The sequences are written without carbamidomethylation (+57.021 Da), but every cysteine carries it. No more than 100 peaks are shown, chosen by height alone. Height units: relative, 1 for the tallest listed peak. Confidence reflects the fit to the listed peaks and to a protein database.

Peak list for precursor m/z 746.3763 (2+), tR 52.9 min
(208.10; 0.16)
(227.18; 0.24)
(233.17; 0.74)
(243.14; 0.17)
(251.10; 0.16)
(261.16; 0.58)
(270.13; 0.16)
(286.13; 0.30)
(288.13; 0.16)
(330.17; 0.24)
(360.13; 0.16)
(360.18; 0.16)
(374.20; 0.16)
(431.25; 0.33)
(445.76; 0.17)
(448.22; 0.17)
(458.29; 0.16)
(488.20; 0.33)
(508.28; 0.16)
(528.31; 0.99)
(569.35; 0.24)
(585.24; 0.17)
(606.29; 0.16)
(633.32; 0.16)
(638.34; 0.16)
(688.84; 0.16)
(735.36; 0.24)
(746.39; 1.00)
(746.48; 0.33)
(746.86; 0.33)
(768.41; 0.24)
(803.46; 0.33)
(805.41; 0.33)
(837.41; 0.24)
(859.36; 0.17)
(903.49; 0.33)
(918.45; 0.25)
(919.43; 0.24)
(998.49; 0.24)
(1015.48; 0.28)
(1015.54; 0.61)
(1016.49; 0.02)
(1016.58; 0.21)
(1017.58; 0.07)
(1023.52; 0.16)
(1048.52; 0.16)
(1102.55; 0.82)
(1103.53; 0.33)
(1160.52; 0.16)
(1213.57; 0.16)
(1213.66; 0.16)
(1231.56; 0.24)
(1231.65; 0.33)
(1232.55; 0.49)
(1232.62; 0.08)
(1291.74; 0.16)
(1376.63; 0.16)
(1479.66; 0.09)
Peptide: FLESPDFQPNVAK
P(correct): 0.98
Alternative assignments: none
Modifications: none; Share of listed intensity explained: 34%; Backbone bonds with an ion: 7 of 12; Precursor neutral mass: 1490.738 Da; Residues the ladder does not order: F1-L2, F7-Q8, N10-K13
Ions assigned: 233.17 is a2 | 261.16 is b2 | 330.17 is int. LES | 431.25 is y4 | 528.31 is y5 | 803.46 is y7 | 918.45 is y8 | 998.49 is y9-NH3 | 1015.54 is y9 | 1102.55 is y10 | 1213.57 is y11-H2O

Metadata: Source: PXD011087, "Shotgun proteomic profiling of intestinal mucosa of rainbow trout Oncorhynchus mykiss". The material is from Oncorhynchus mykiss. Experimental condition: material: posterior intestinal mucosa; treatment: mock exposure (sterile tryptic soya broth); time: 3 days post exposure; extract: FASP tryptic digest. Digestion protease: trypsin. Note that the instrument was TripleTOF 5600.